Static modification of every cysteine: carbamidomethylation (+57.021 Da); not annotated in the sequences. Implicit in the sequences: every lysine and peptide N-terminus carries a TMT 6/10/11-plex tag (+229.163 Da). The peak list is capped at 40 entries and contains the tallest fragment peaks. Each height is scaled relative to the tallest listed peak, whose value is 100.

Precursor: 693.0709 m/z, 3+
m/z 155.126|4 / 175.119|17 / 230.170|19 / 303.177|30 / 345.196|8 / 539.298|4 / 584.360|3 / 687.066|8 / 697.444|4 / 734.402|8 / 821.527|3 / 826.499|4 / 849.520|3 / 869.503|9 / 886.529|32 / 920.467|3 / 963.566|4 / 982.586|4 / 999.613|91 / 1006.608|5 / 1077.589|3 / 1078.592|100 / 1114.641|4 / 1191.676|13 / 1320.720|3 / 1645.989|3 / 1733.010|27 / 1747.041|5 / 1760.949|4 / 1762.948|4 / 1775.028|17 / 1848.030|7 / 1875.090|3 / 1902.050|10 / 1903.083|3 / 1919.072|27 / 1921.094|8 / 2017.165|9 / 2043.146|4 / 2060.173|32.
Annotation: 1078.59 b5 | 999.61 y6 | 886.53 y5 | 303.18 y2 | 1733.01 y10 | 230.17 intact tag | 1775.03 b9 | 175.12 y1 | 1191.68 b6 | 869.50 y5-NH3 | 345.20 b1 | 687.07 precursor-H2O+++ | 734.40 KFND internal | 1747.04 a9 | 1114.64 y7 | 697.44 IPKE internal | 982.59 y6-NH3 | 963.57 b4 | 1645.99 b8 | 584.36 PKE internal | 821.53 a3 | 1875.09 a10 | 849.52 b3 | 1903.08 b10
Best hit: DKFNDIPKEQR (99%)
PTMs: only the fixed ones | Elemental formula: C84[13C]12H156N21[15N]3O26 | Theoretical neutral mass: 2076.1936 Da | Measured neutral mass: 2076.191 Da | Residues the ladder does not order: K2-F3, P7-K8

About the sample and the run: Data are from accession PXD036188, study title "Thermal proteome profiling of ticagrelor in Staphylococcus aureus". Sample: Staphylococcus aureus. Cells or lysate treated with ticagrelor doses, heated across a temperature range; soluble protein collected, processed by modified SP3, trypsin-digested, TMT-labelled, analysed by shotgun LC-MS/MS on a Q Exactive Orbitrap. Sample details: tmt mix: ticagrelor doses and temperatures (2D thermal proteome profiling). The digesting enzyme was trypsin. Instrument | Q Exactive.